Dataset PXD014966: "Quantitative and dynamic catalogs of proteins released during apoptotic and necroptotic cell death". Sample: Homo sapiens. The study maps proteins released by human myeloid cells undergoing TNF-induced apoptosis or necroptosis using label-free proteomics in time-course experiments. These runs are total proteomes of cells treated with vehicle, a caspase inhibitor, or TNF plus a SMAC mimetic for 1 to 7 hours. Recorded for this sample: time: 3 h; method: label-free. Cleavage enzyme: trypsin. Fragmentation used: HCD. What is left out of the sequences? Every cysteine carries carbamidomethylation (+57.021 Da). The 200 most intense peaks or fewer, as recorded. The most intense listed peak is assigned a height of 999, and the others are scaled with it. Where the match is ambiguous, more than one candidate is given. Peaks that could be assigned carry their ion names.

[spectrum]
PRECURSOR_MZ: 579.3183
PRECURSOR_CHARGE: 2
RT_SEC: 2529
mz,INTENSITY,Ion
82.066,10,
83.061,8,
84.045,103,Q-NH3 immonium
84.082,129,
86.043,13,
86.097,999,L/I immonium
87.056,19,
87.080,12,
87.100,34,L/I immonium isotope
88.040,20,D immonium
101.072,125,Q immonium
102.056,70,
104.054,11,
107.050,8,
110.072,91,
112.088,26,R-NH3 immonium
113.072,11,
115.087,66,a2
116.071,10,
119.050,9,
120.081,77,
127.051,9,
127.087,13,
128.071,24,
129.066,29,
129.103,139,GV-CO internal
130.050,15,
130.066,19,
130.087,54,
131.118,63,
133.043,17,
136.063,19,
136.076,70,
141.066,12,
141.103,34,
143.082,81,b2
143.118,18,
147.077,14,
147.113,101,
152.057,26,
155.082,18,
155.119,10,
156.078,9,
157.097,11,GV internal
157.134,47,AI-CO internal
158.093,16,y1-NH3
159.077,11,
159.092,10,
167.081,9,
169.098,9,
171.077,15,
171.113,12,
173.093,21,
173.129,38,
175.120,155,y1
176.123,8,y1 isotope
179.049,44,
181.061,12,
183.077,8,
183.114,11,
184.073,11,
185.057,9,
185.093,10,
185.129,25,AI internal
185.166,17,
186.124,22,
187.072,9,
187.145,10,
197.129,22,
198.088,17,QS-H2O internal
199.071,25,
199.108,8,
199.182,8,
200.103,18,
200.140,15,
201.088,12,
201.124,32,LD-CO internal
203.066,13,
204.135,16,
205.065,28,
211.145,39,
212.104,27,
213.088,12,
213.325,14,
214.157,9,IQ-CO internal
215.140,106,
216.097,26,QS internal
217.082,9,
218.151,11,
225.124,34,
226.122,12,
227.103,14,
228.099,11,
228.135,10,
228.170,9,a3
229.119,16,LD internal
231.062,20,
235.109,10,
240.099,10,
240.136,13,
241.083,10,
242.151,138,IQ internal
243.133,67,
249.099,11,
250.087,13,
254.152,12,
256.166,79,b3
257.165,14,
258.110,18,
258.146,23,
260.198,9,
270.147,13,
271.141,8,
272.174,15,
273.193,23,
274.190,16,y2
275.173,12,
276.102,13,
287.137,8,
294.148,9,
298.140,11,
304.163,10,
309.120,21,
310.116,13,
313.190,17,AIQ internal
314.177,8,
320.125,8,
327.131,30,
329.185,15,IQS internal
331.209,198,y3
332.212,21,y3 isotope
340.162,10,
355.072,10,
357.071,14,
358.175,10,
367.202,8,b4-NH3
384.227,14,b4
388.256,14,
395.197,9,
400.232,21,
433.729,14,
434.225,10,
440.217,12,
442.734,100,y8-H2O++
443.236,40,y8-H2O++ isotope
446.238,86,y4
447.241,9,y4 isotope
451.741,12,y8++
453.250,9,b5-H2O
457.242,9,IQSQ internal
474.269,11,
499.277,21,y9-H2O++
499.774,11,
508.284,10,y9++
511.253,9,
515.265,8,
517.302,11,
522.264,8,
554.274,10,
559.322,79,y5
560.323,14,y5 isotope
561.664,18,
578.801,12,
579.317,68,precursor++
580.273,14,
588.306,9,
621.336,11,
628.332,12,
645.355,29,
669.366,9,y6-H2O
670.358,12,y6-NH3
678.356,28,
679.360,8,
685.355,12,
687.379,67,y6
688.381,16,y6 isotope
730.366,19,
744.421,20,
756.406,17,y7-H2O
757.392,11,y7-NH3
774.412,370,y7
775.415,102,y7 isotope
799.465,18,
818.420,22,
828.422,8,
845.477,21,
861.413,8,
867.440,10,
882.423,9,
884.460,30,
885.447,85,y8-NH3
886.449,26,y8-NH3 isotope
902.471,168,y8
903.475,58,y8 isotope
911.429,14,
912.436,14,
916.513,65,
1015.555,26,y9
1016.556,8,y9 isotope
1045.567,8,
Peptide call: AAIQSQLDGVR
Probability correct: 99%
Monoisotopic mass: 1156.6200 Da | Precursor error: +1.7 ppm | Share of listed intensity explained: 58% | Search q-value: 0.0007 | Organism: Homo sapiens | Neutral mass: 1156.622 Da